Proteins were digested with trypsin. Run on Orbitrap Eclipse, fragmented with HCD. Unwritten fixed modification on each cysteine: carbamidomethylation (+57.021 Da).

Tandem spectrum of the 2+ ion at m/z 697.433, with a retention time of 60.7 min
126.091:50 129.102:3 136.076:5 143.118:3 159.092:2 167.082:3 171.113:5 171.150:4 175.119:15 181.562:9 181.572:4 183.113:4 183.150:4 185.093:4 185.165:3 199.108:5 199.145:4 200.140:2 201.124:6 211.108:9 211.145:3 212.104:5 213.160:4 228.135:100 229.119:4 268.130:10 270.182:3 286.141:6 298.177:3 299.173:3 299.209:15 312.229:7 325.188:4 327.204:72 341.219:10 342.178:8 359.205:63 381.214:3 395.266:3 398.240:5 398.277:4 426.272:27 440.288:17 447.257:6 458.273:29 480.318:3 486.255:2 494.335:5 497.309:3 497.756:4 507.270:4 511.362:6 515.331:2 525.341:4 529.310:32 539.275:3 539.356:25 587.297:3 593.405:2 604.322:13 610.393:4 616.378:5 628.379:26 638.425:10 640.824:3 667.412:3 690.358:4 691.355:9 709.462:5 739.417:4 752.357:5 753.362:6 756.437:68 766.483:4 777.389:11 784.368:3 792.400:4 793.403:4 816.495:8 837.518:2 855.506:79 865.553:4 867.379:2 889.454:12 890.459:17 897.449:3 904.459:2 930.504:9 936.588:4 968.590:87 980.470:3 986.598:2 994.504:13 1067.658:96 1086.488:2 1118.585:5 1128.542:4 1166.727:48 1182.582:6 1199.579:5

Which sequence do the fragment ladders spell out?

The precursor at m/z 697.433 with charge 2+ has a neutral mass of 1392.851 Da.

Reading the y ions from the C-terminus, with water plus a proton (19.018) as the start:
y1 175.119: +156.101 = R
y3 359.205: +184.086 = possibly P + S (order not shown)
y4 458.273: +99.068 = V
y5 529.310: +71.037 = A
y6 628.379: +99.069 = V
y7 756.437: +128.058 = Q
y8 855.506: +99.069 = V
y9 968.590: +113.084 = L/I
y10 1067.658: +99.068 = V
y11 1166.727: +99.069 = V
Final y -> MH+: 227.13 = possibly A + R, or L/I + N, or Q + V (order not shown)

b ions: N-terminus first, starting mass one proton (1.007):
b2 228.135: +227.128 = possibly A + R, or L/I + N, or Q + V (order not shown)
b3 327.204: +99.069 = V
b4 426.272: +99.068 = V
b5 539.356: +113.084 = L/I
b6 638.425: +99.069 = V
b7 766.483: +128.058 = Q
b8 865.553: +99.070 = V
b9 936.588: +71.035 = A

Sequence with mass gaps: (227.128 Da)VVLVQVAV(184.086 Da)R. Each L may be isoleucine.

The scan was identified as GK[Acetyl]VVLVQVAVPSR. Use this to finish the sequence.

GK[Acetyl] weighs 227.127, for the gap of 227.128.
PS weighs 184.085, for the gap of 184.086.
Peptide mass: 1392.845 Da (calculated).

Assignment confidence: very high
Annotation: [(175.119, "y1+"), (359.205, "y3+"), (458.273, "y4+"), (529.310, "y5+"), (628.379, "y6+"), (756.437, "y7+"), (855.506, "y8+"), (968.590, "y9+"), (1067.658, "y10+"), (1166.727, "y11+"), (228.135, "b2+"), (327.204, "b3+"), (426.272, "b4+"), (539.356, "b5+"), (638.425, "b6+"), (766.483, "b7+"), (865.553, "b8+"), (936.588, "b9+"), (342.178, "y3-NH3+"), (739.417, "y7-NH3+"), (211.108, "b2-NH3+"), (200.140, "a2+"), (299.209, "a3+"), (398.277, "a4+"), (511.362, "a5+"), (167.082, "int PS-H2O"), (171.113, "int VA"), (171.150, "int VV-CO"), (185.093, "int PS"), (185.165, "int VL-CO"), (199.145, "int VV"), (213.160, "int VL"), (270.182, "int K[Acetyl]V"), (299.173, "int QVA"), (312.229, "int VVL"), (341.219, "int LVQ"), (398.240, "int VQVA"), (440.288, "int VLVQ"), (126.091, "Imm-K(ac)-NH3"), (143.118, "Imm-K(ac)")]